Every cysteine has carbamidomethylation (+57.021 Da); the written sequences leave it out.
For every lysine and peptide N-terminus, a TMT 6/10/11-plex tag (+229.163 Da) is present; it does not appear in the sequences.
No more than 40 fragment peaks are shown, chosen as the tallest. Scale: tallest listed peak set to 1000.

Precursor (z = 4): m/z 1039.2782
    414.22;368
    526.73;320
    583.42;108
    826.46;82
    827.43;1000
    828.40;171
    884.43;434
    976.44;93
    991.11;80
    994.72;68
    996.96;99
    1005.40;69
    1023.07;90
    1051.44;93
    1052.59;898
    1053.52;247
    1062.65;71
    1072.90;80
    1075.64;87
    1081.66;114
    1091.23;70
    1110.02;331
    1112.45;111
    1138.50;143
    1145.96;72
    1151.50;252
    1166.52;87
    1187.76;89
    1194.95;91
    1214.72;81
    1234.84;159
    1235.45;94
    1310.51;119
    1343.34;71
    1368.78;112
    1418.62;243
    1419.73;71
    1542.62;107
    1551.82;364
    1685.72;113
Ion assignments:
1052.59 → y7
526.73 → y7^2
583.42 → y8^2 +L
1138.50 → y19^2
1234.84 → y21^2 +PP
1368.78 → y24^2 +PP(ox)G
884.43 → b8
1151.50 → b11 +PP(ox)G
1418.62 → b14 +PP(ox)G
1685.72 → b17 +PP(ox)G
1110.02 → b23^2
1551.82 → b31^2
1542.62 → b31-H2O^2
414.22 → y5^2 or b7^2
827.43 → y5 or b7
1053.52 → y7 isotope
1419.73 → b14 isotope
Candidate peptides:
1) TGDAGPVGPP(ox)GPP(ox)GPP(ox)GPPGPPSAGFDFSFLPQPPQEK (confidence 35%)
2) something else (confidence 65%)
Neutral mass: 4153.084 Da

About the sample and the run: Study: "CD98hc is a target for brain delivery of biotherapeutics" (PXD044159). The sample derives from Homo sapiens. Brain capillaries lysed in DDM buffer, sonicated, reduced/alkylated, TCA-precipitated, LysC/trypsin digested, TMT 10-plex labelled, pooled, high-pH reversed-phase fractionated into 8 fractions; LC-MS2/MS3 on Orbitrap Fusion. Enzyme used for proteolysis: trypsin. Peptides were fragmented with CID and the spectra were recorded on Orbitrap Fusion. Fragments were measured at unit resolution, so match them within 0.5 m/z.